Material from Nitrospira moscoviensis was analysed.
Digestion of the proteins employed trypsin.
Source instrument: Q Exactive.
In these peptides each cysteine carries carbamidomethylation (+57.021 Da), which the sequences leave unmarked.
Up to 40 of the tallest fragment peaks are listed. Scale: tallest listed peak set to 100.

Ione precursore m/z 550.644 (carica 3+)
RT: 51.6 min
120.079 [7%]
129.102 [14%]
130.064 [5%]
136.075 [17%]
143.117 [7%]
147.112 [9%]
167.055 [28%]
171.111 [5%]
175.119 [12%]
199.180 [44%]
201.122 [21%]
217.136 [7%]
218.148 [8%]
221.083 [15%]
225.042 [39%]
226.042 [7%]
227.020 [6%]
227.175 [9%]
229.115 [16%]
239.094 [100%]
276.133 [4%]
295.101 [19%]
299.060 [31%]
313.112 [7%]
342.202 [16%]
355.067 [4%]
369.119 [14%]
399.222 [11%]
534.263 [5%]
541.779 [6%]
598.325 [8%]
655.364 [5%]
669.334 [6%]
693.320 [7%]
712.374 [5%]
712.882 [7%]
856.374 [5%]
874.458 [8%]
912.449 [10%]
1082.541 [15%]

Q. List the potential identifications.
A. ILDLLGIDKDQAHAK (prob. 99%)

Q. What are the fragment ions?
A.
y1: 147.11
y2: 218.15
y6: 669.33
y7(2+): 399.22
y8: 912.45
y10: 1082.54
y10(2+): 541.78
y11(2+): 598.33
y13(2+): 712.37
b2: 227.18
b3: 342.20
y1-H2O: 129.10
y2-NH3: 201.12
a2: 199.18
y13(2+) 13C: 712.88

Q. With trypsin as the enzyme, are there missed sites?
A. Cleavage did not occur after K9; the total is 1.

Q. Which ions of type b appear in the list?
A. b2 and b3.